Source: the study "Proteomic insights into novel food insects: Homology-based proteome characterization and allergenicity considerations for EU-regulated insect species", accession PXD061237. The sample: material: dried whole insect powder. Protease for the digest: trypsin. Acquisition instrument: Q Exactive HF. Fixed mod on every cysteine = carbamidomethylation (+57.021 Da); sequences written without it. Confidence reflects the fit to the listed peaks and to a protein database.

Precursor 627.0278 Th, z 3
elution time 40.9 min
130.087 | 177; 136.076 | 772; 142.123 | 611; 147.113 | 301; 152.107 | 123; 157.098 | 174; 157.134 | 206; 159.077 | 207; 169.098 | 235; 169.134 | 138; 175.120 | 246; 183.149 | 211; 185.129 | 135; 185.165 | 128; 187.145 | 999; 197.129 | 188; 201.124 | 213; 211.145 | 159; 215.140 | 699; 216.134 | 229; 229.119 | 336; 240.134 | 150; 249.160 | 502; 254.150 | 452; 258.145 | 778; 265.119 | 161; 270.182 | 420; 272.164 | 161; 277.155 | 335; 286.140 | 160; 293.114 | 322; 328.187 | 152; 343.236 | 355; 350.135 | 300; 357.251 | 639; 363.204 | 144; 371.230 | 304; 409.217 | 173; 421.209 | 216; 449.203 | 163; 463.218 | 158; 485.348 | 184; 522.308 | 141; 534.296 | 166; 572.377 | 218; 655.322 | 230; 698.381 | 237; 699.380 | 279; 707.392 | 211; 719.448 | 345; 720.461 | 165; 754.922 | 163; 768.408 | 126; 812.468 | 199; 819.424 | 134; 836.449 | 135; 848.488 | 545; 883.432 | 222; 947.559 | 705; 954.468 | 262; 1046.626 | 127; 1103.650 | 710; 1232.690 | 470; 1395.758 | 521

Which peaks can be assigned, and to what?
mz,ion
147.113,y1+
357.251,y3+
485.348,y4+
572.377,y5+
719.448,y6+
848.488,y7+
947.559,y8+
1046.626,y9+
1103.650,y10+
1232.690,y11+
1395.758,y12+
698.381,y12++
754.922,y13++
215.140,b2+
272.164,b3+
371.230,b4+
130.087,y1-NH3+
197.129,b2-H2O+
254.150,b3-H2O+
187.145,a2+
343.236,a4+
157.098,internal GV
159.077,internal TG
183.149,internal PI-CO
201.124,internal VE-CO
211.145,internal PI
216.134,internal SK
229.119,internal VE
240.134,internal TGV-H2O
249.160,internal IY-CO
258.145,internal TGV
265.119,internal YE-CO
270.182,internal GVI
277.155,internal IY
286.140,internal EGV
293.114,internal YE
328.187,internal VVE
350.135,internal YEG
363.204,internal FSK
449.203,internal YEGV
463.218,internal IYEG
136.076,Y immonium

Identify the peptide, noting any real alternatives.
ITGVIYEGVVEFSKPIK, 0.99

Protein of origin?
Apolipophorins (Q9U943, Locusta migratoria), residues 2633 to 2649.

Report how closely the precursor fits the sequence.
The deviation from the calculated m/z of 627.0240 is +6.0 ppm.

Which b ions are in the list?
b2, b3 and b4.

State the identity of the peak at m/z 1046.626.
m/z 1046.626 is y9+: the last 9 residues (VVEFSKPIK), charge 1+.